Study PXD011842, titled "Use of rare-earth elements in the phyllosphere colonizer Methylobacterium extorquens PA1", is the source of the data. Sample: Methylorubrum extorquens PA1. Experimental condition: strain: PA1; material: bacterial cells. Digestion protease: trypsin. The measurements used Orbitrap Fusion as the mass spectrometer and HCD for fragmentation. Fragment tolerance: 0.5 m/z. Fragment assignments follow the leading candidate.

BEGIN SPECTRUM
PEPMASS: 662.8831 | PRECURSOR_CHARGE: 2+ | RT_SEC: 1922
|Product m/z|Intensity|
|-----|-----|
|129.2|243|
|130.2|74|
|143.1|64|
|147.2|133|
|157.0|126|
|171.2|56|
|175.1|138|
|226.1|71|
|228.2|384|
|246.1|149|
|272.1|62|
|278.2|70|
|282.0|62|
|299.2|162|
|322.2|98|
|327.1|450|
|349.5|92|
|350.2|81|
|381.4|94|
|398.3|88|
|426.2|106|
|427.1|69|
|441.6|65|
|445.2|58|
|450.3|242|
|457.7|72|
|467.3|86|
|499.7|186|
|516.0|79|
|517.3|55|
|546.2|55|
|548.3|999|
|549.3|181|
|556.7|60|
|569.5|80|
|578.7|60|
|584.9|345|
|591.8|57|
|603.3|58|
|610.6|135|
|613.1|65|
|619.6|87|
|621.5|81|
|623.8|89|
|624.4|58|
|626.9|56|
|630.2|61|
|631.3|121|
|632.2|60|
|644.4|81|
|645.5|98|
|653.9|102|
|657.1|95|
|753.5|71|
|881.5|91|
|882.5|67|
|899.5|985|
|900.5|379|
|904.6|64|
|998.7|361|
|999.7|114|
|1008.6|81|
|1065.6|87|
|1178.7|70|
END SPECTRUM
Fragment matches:
129.2: a2 or y1-H2O
147.2: y1
157.0: b2
228.2: b3
299.2: a4 or y3-H2O
327.1: b4
398.3: a5
426.2: b5
450.3: y8++
499.7: y9++
517.3: y5
584.9: y11++
624.4: a7
653.9: prec-H2O++
881.5: y8-H2O
899.5: y8
900.5: y8 isotope
998.7: y9
999.7: y9 isotope
1008.6: b10
1065.6: b11
1178.7: b12
Rank 1: GVAVVPERAEGIK (very strong)
PTMs: none
Formula: C58H101N17O18
Precursor error: +0.5 ppm
Matched intensity: 53%
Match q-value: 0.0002
Protein: Isoleucine--tRNA ligase (ileS, A0AAX3WNY5)
Residues: 940-952
Protein's organism: Methylorubrum extorquens
Measured neutral mass: 1323.752 Da
Stretches of unproven order: G1-V2, P6-R8, A9-E10